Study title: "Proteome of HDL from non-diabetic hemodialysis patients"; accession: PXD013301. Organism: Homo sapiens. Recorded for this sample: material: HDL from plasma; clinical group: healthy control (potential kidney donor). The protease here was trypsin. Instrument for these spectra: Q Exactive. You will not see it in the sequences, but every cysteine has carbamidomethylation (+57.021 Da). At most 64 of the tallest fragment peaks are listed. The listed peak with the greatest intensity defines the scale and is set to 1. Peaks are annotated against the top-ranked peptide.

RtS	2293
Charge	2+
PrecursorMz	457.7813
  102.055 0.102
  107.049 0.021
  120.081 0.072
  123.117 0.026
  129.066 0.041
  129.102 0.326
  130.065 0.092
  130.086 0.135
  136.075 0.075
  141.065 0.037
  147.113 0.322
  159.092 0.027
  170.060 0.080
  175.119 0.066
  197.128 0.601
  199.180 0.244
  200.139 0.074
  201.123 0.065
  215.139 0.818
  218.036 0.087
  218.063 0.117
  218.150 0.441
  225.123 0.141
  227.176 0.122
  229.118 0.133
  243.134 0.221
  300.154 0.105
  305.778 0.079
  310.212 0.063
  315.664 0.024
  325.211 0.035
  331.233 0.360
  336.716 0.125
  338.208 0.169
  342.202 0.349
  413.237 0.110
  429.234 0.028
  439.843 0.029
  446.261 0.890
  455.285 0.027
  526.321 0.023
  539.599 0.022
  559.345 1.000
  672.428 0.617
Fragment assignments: 147.113 [y1], 218.150 [y2], 331.233 [y3], 446.261 [y4], 559.345 [y5], 672.428 [y6], 336.716 [y6++], 243.134 [b2], 129.102 [y1-H2O], 130.086 [y1-NH3], 200.139 [y2-H2O], 201.123 [y2-NH3], 429.234 [y4-NH3], 225.123 [b2-H2O], 338.208 [b3-H2O], 102.055 [a1], 215.139 [a2], 199.180 [LL-CO internal], 227.176 [LL internal], 229.118 [LD internal], 300.154 [DLA internal], 342.202 [LLD internal], 413.237 [LDLA internal], 455.285 [LLLD internal]
ID: ELLLDLAK (0.50); or ELILDIAK (0.50)
The I/L forms fit the peaks equally well.
Observed mass: 913.548 Da